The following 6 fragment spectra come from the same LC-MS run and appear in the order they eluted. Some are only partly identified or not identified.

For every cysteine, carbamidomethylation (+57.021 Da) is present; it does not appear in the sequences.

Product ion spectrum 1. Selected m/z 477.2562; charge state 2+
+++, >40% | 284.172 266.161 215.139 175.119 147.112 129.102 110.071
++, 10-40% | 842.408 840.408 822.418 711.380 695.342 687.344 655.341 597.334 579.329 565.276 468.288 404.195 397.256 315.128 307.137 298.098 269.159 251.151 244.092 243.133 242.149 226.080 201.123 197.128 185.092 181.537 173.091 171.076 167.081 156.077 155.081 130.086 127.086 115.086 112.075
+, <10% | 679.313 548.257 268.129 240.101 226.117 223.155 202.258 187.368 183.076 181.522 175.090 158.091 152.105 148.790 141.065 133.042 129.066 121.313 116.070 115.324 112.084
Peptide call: LENEALHK - 99%
Mods: none | Theoretical neutral mass: 952.4978 Da | Precursor mass error: +0.1 ppm | From protein: Shootin-1 (Shtn1, Q8K2Q9) | Stretches of unproven order: none
Ions assigned:
mz,ion
215.139,a2
110.071,imm. H
284.172,y2
147.112,y1
129.102,y1-H2O
266.161,y2-H2O
711.380,y6
840.408,y7
315.128,int(NEA)
130.086,y1-NH3
468.288,y4
243.133,b2
251.151,int(LH)
397.256,y3
244.092,int(EN)
822.418,y7-H2O
226.080,int(EN-H2O)
597.334,y5
579.329,y5-H2O
223.155,int(LH-CO)

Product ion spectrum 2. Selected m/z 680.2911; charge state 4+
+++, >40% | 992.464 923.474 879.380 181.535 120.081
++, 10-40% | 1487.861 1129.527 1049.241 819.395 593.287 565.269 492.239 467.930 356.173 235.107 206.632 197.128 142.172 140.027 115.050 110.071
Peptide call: VGDSM(ox)SMGNDFDVFAHIGNDTSETR - 30%; or VGDSMSM(ox)GNDFDVFAHIGNDTSETR - 30%; or none of these - 40%
Positional isomers that this scan does not fully resolve.
Ions assigned (best match):
mz,ion
120.081,imm. F
879.380,y8
992.464,y9
110.071,imm. H
1129.527,y10
565.269,y10(2+)
492.239,y4
593.287,y5
356.173,int(FAH)

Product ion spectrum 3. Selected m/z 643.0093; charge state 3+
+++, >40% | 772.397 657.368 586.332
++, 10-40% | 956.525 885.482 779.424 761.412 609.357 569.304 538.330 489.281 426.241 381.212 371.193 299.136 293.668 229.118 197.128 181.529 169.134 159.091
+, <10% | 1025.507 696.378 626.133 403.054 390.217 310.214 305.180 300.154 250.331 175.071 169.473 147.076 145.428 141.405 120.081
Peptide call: SSPVIIDASTAIDAPSNLR - 90%
Mods: none | Theoretical neutral mass: 1926.0058 Da | Precursor mass error: +0.1 ppm | From protein: Fibronectin (Fn1, P11276) | Stretches of unproven order: P3-V4, I5-T10, S16-R19
Ions assigned:
mz,ion
772.397,y7
586.332,y5
657.368,y6
885.482,y8
197.128,int(PV)
489.281,y4
371.193,b4
569.304,y5-NH3
956.525,y9
293.668,y5(2+)
169.134,int(PV-CO)
299.136,int(PSN)
229.118,int(ID)
310.214,int(PVI)
147.076,a2
175.071,b2
300.154,int(IDA)

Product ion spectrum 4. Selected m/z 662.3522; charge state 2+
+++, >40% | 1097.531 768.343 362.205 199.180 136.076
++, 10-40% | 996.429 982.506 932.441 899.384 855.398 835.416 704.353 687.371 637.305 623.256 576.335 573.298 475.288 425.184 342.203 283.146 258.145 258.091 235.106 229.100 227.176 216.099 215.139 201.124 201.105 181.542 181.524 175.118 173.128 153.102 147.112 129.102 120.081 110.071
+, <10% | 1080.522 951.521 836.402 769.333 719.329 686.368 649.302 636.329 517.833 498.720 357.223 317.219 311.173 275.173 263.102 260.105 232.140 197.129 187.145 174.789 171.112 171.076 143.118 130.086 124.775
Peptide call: LLDFMQTLSQK - 99%
Mods: none | Theoretical neutral mass: 1322.6904 Da | Precursor mass error: -0.4 ppm | From protein: Interferon-induced very large GTPase 1 (Gvin1, Q80SU7) | Stretches of unproven order: F4-Q6
Ions assigned:
mz,ion
199.180,a2
1097.531,y9
362.205,y3
120.081,imm. F
227.176,b2
342.203,b3
576.335,y5
982.506,y8
475.288,y4
258.145,y2-NH3
147.112,y1
129.102,y1-H2O
687.371,y6-NH3
275.173,y2
130.086,y1-NH3

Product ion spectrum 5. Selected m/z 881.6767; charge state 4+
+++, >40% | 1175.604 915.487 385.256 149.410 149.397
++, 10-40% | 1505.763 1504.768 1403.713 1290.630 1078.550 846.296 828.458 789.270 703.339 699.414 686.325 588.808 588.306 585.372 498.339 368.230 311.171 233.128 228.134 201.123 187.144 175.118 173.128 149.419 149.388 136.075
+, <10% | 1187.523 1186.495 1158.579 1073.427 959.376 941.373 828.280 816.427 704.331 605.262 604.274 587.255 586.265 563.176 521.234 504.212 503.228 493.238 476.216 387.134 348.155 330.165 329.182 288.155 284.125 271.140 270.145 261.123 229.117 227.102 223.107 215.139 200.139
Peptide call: TVSYNGVLGPECGTEDINLTLDPYSENSIPLR - 90%
Mods: only the fixed ones | Theoretical neutral mass: 3522.6824 Da | Precursor mass error: -1.3 ppm | From protein: Protein-glutamine gamma-glutamyltransferase 2 (Tgm2, P21981) | Stretches of unproven order: T1-V2, Y4-L19, P30-L31
Ions assigned:
mz,ion
1175.604,y10
385.256,y3
915.487,y8
173.128,a2
1290.630,y11
699.414,y6
233.128,int(PY-CO)
201.123,b2
175.118,y1
585.372,y5
136.075,imm. Y
828.458,y7
1078.550,y9
588.808,y10(2+)+i
187.144,int(LT-CO)
498.339,y4
368.230,y3-NH3
588.306,y10(2+)
311.171,int(NLT-H2O)
228.134,int(IN)
703.339,b7-H2O
1403.713,y12
1505.763,y13+i
1504.768,y13
604.274,b6-H2O
200.139,int(IN-CO)
1158.579,y10-NH3
271.140,int(NGV)
227.102,int(PE)
330.165,int(TLD)
261.123,int(PY)
215.139,int(LT)
284.125,int(GPE)
387.134,int(PEC)
348.155,int(PYS)
288.155,b3
704.331,b7-NH3
816.427,b8-H2O
270.145,b3-H2O
229.117,int(DI)
329.182,int(NLT)

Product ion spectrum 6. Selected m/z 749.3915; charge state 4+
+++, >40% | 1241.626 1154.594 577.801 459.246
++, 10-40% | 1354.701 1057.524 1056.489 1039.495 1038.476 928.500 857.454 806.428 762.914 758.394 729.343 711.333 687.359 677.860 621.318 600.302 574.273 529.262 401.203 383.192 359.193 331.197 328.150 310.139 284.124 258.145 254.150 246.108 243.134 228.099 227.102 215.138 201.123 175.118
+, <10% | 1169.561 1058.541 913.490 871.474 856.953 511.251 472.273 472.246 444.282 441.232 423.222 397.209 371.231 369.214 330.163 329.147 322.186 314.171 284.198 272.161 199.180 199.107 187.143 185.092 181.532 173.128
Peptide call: ASLEAGAEPETIITSGLISPEGLAIDHFR - 99%
Mods: none | Theoretical neutral mass: 2993.5346 Da | Precursor mass error: +0.8 ppm | Stretches of unproven order: A1-L3, P9-T11, G16-L17, P20-E21
Ions assigned:
mz,ion
1154.594,y10
1241.626,y11
459.246,y3
577.801,y10(2+)
928.500,y8
621.318,y11(2+)
729.343,b8
758.394,y6
310.139,int(PET-H2O)
254.150,b3-H2O
574.273,y4
227.102,int(EP)
359.193,int(ITSG)
258.145,int(SGL)
328.150,int(PET)
687.359,y5
246.108,int(TSG)
215.138,int(TI)
1354.701,y12
401.203,b4
1056.489,b11
711.333,b8-H2O
201.123,int(SL)
857.454,y16(2+)+i
228.099,int(TSG-H2O)
1038.476,b11-H2O
243.134,int(LE)
284.124,int(PEG)
600.302,b7
383.192,b4-H2O
529.262,b6
175.118,y1
806.428,y15(2+)
677.860,y12(2+)
762.914,y14(2+)
856.953,y16(2+)
441.232,y3-H2O
199.107,int(EP-CO)
314.171,int(LEA)
397.209,int(PEGL)
173.128,int(SL-CO)
871.474,y7
329.147,int(EAGA)
1169.561,b12
371.231,int(SGLI)
511.251,b6-H2O
187.143,int(TI-CO)
472.246,b5
185.092,int(SP)
913.490,y17(2+)
284.198,int(GLI)
322.186,y2
272.161,b3
330.163,int(SLE)

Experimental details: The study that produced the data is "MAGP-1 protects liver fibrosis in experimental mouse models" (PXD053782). Sampled organism(s): Mus musculus. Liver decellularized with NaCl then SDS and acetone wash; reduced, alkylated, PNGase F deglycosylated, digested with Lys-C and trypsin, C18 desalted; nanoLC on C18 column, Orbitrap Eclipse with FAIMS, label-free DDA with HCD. Recorded for this sample: material: liver extracellular matrix scaffold; genotype: wild type (Mfap2+/+ littermate); treatment: carbon tetrachloride (CCl4) injection; time: 8 weeks of CCl4; extract: decellularized insoluble matrix, in-solution digest. Proteins were subjected to digestion with trypsin. Note that fragmentation was by HCD.